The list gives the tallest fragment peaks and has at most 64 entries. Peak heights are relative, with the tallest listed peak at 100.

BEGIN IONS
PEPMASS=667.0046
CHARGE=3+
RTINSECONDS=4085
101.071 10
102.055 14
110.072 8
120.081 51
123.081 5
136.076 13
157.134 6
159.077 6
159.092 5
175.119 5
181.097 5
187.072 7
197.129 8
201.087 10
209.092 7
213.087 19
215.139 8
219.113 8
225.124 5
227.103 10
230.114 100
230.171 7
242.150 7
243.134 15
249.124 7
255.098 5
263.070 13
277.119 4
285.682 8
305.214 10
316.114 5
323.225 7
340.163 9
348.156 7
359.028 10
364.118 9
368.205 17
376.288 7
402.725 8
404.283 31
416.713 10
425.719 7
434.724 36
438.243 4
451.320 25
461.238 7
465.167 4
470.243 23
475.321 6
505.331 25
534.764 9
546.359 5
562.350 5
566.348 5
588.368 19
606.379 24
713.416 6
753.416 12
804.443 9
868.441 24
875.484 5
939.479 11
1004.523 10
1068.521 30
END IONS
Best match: [TMTpro]-VTTM[Oxidation]DAELEFAIQPN (near certain, 99%)
Mass error: -1.0 ppm
Bonds covered: 8 of 14
Observed mass: 1997.992 Da
Termini: one end was not made by the enzyme
Stretches of unproven order: L8-Q13, P14-N15
What each peak is: 101.071 Q immonium; 102.055 E immonium; 120.081 F immonium; 159.077 int DA-CO; 187.072 int DA; 201.087 int AE; 213.087 y2-NH3; 215.139 int EL-CO; 219.113 int FA; 225.124 int EL-H2O; 230.114 y2; 242.150 int IQ; 243.134 int EL; 249.124 int EF-CO; 263.070 int M[Oxidation]D; 277.119 int EF; 305.214 intact tag; 316.114 int DAE; 340.163 y3-H2O; 348.156 int EFA; 364.118 int TM[Oxidation]D; 376.288 a1; 404.283 b1; 461.238 int LEFA; 465.167 int TTM[Oxidation]D; 505.331 b2; 588.368 b3-H2O; 606.379 b3; 753.416 b4; 804.443 b5-CH4SO; 868.441 b5; 875.484 b6-CH4SO; 939.479 b6; 1004.523 b7-CH4SO; 1068.521 b7

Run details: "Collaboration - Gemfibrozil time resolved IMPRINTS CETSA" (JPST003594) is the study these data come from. Sampled organism(s): Homo sapiens. Sample details: strain: PC3; fraction: 7. The peptides result from digestion with trypsin. The peptide ions were fragmented by HCD; the mass spectrometer was Q Exactive.